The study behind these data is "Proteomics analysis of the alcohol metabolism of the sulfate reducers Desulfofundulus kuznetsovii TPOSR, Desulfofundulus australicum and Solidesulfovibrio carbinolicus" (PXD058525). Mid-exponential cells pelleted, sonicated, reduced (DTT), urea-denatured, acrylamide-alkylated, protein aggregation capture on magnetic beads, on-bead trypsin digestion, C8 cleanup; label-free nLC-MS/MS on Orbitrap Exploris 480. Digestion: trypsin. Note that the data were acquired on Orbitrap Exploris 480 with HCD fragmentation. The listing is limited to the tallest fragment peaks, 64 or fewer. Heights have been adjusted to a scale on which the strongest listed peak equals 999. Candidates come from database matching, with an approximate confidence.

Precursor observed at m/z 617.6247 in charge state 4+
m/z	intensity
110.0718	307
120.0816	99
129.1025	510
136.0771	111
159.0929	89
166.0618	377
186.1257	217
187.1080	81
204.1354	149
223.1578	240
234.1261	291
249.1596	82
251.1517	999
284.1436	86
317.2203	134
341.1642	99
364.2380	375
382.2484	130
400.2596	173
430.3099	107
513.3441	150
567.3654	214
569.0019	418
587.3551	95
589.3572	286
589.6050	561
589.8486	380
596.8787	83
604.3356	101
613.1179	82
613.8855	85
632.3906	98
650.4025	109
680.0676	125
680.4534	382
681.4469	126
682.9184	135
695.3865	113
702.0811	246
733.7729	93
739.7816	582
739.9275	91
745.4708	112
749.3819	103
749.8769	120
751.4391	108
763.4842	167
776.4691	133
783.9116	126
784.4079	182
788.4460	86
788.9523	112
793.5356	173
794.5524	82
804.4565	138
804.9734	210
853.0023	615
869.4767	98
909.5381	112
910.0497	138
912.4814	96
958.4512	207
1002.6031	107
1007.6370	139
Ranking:
1. IHLTGKLPGWATGKDVILHLLGK | almost certain
Mass error: +9.0 ppm | Neutral mass: 2466.470 Da | Stretches of unproven order: I1-H2, T4-K6, P8-W10, A11-T12, G13-K14, G22-K23
Fragment assignments: 204.1354 y2, 317.2203 y3, 430.3099 y4, 567.3654 y5, 680.4534 y6, 793.5356 y7, 1007.6370 y9, 596.8787 y11^2, 682.9184 y13^2, 853.0023 y16^2, 569.0019 y16^3, 909.5381 y17^2, 702.0811 y20^3, 739.7816 y21^3, 251.1517 b2, 364.2380 b3, 650.4025 b6, 763.4842 b7, 382.2484 b7^2, 788.4460 b15^2, 680.0676 b19^3, 129.1025 y1-H2O, 186.1257 y2-H2O, 187.1080 y2-NH3, 632.3906 b6-H2O, 745.4708 b7-H2O, 223.1578 a2, 613.1179 parent-H2O^4, 341.1642 internal PGW, 400.2596 internal LTGK, 110.0718 imm H, 159.0929 imm W, 788.9523 b15^2 13C